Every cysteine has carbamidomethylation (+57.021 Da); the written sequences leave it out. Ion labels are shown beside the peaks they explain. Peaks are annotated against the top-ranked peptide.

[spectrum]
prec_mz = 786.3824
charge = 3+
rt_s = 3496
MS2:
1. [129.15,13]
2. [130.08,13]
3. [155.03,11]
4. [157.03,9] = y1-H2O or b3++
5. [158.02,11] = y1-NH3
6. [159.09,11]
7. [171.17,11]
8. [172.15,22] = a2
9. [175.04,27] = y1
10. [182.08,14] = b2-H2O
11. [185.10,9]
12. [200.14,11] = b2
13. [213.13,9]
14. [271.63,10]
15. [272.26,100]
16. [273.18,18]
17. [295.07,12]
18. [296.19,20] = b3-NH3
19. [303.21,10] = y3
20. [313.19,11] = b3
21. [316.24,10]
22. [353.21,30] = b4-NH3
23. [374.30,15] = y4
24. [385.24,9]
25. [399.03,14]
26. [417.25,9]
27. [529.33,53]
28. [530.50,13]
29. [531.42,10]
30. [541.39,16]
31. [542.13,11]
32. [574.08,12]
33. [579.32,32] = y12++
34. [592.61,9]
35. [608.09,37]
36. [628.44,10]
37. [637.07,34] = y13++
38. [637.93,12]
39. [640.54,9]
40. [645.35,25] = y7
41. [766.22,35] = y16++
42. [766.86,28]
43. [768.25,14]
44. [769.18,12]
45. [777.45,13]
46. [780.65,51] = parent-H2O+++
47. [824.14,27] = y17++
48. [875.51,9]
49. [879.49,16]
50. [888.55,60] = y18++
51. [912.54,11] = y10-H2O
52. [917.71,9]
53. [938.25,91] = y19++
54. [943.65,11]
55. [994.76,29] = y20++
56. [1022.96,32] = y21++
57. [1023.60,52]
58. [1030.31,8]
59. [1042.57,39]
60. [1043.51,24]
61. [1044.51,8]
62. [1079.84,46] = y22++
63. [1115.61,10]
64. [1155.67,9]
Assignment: QALGLVEDGSDDRAAVDAAEAGAR
Confidence: 0.99
PTMs: none
Elemental formula: C95H157N31O39
Error: -0.1 ppm
Explained intensity: 48%
Protein match: Cobaltochelatase, CobN subunit (cobN, A0QZ17)
Position in protein: 719-742
Protein's organism: Mycolicibacterium smegmatis

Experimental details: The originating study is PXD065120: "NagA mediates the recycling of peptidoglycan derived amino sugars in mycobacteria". Species sampled: Mycolicibacterium smegmatis. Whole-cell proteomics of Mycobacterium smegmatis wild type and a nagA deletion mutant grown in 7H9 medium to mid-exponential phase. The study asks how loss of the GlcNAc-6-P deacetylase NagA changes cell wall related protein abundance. Cells grown in 7H9 to OD600 0.8, lysed by lysozyme, bead-beating and sonication; proteins run briefly on SDS-PAGE, in-gel trypsin digestion; nanoLC on Orbitrap Fusion, HCD, label-free. Experimental condition: material: whole cells; medium: Middlebrook 7H9; time: mid-exponential phase (OD600 0.8); genotype: wild type. Digested with trypsin. The mass spectrometer used for acquisition was Orbitrap Fusion. Low-resolution MS/MS; allow 0.5 m/z on fragment masses.